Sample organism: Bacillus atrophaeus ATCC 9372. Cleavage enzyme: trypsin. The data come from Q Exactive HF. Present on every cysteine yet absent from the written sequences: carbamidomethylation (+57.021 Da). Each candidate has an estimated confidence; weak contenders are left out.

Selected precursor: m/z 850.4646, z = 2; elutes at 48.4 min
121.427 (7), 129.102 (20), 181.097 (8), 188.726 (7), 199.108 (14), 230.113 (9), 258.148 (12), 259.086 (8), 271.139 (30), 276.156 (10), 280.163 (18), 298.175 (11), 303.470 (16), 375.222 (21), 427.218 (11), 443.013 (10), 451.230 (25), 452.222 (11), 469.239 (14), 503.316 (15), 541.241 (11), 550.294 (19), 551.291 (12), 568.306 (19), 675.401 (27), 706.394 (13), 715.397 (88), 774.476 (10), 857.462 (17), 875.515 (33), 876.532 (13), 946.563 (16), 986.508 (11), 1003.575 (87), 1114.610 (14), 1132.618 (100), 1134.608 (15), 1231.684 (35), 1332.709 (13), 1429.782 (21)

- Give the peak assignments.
  276.156 is y2; 375.222 is y3; 503.316 is y4; 675.401 is y6; 774.476 is y7; 875.515 is y8; 946.563 is y9; 1003.575 is y10; 1132.618 is y11; 1231.684 is y12; 1429.782 is y14; 715.397 is y14(2+); 271.139 is b3; 469.239 is b5; 568.306 is b6; 258.148 is y2-H2O; 1114.610 is y11-H2O; 706.394 is y14-H2O(2+); 451.230 is b5-H2O; 550.294 is b6-H2O; 129.102 is a2; 181.097 is int. PT-H2O; 199.108 is int. PT; 230.113 is int. GAT; 280.163 is int. PTV-H2O; 298.175 is int. PTV; 427.218 is int. PTVE

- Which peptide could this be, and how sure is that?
  - VGNPTVEGATVTAKVEK, 99%

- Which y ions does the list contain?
  y2, y3, y4, y6, y7, y8, y9, y10, y11, y12 and y14.